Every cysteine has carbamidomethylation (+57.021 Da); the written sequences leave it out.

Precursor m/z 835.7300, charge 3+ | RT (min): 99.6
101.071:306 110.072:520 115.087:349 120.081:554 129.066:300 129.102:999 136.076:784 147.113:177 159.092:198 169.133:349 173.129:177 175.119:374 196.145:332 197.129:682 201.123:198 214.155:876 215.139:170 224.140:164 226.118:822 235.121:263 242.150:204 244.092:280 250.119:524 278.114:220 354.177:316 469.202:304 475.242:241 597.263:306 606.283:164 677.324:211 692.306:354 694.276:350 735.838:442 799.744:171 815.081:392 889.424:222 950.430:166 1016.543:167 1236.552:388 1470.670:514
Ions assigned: 214.16 (a2), 110.07 (immonium H), 1470.67 (y13), 735.84 (y13²⁺), 1236.55 (y11), 175.12 (y1), 354.18 (internal PQQ), 101.07 (a1), 469.20 (internal PQQD), 475.24 (y4), 889.42 (y16-H2O²⁺), 677.32 (y6), 242.15 (b2), 159.09 (immonium W), 950.43 (y8), 224.14 (b2-H2O), 606.28 (y5)
Proposed sequence: QLPQQDQ[+0.9840]PVPHGTQCLAMGWGR
Match probability: 30%
Alternatives: QLPQ[+0.9840]QDQPVPHGTQCLAMGWGR - 25%; QLPQQ[+0.9840]DQPVPHGTQCLAMGWGR - 25%
Observed mass: 2504.168 Da

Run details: Source species: Homo sapiens. How were the ions fragmented? By HCD.